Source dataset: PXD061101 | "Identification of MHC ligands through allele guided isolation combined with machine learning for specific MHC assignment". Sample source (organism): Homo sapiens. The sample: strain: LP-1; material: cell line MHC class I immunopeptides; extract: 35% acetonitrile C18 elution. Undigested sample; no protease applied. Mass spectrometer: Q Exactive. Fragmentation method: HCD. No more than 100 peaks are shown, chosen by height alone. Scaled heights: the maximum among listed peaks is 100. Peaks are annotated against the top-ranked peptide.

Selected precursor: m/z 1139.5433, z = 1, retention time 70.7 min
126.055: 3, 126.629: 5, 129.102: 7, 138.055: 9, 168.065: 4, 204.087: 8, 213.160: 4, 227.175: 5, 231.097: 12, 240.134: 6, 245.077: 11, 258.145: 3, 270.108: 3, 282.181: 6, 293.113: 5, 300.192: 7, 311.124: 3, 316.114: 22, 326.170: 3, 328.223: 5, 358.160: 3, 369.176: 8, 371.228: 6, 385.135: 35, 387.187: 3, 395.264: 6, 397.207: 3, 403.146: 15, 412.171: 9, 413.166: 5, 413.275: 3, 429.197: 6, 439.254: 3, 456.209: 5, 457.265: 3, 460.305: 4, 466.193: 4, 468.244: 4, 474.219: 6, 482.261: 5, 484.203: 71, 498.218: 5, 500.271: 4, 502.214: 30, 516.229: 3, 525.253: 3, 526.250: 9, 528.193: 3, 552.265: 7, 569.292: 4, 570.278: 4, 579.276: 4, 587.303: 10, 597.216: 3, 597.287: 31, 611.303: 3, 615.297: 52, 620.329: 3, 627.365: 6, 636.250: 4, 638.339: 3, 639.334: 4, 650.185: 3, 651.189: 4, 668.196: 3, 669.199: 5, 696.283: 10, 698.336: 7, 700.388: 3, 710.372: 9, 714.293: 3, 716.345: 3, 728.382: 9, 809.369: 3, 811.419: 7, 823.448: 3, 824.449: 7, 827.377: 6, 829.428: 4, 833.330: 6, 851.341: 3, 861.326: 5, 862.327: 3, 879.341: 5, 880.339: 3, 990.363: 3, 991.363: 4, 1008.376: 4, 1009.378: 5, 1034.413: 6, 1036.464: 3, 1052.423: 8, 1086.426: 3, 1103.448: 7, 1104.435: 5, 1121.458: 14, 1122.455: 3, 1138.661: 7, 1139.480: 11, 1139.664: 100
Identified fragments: 484.203 [b5-H2O]; 615.297 [b6]; 597.287 [b6-H2O]; 502.214 [b5]; 316.114 [b3]; 403.146 [b4]; 245.077 [b2]; 587.303 [a6]; 728.382 [b7]; 710.372 [b7-H2O]; 412.171 [y3]; 300.192 [internal-SVL]; 811.419 [b8-H2O]; 282.181 [internal-SVL-H2O]; 371.228 [internal-ASVL]; 240.134 [internal-ASV-H2O]; 474.219 [a5]; 328.223 [internal-LIT]; 293.113 [y2-H2O]; 829.428 [b8]; 258.145 [internal-ASV]; 413.275 [internal-SVLI]; 638.339 [y5]; 311.124 [y2]; 525.253 [y4]; 387.187 [internal-EASV]; 457.265 [internal-LITE]; 700.388 [a7]; 620.329 [y5-H2O]
Candidates, best first:
- DEASVLITEY: 99%
Modifications: none; Calculated mass: 1138.5394 Da; Error: -2.9 ppm; Cleavages seen: 7 of 9; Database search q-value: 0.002; Protein: Kinetochore-associated protein 1 (KNTC1, P50748); Organism: Homo sapiens; Observed mass: 1138.536 Da; Order not fixed by the main ion series: D1-E2, E9-Y10